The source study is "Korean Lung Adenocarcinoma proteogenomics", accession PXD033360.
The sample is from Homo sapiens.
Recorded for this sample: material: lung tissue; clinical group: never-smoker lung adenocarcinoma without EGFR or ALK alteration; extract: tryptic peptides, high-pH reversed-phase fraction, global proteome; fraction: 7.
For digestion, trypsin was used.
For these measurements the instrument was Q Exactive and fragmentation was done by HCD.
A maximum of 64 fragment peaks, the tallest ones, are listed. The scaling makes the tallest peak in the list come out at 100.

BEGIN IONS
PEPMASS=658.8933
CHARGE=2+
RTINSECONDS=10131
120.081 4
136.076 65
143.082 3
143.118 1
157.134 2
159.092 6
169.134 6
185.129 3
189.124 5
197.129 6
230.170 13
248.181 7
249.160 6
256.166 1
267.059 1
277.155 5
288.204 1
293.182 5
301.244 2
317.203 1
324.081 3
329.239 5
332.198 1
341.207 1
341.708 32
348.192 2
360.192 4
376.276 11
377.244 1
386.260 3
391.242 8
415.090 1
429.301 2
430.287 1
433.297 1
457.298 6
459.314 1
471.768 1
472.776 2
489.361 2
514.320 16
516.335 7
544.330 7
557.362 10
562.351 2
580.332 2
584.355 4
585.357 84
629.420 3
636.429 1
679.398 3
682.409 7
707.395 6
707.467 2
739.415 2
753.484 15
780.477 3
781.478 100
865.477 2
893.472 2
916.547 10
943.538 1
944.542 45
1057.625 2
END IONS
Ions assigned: y2 189.124, b1 329.239, b2 386.260, b3 457.298, b4 514.320, b5 585.357, b6 682.409, b7 781.478, b8 944.542, b9 1057.625, a1 301.244, a3 429.301, a5 557.362, a7 753.484, a8 916.547, int(AA) 143.082, int(LA-CO) 157.134, int(PV-CO) 169.134, int(LA) 185.129, int(PV) 197.129, int(YL-CO) 249.160, int(LAA) 256.166, int(YL) 277.155, int(YLA) 348.192, int(PVY) 360.192, imm Y 136.076, tag ion 230.170
Sequence: [TMT6plex]-VGAGAPVYLAAV
Probability: 0.99
PTMs: a TMT 6/10/11-plex tag on the N-terminus
Precursor mass error: +1.3 ppm
Explained intensity: 75%
Bond coverage: 10 of 11
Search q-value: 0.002
Measured neutral mass: 1315.772 Da
Peptide ends: one end was not made by the enzyme
Residues whose order the peaks leave open: A11-V12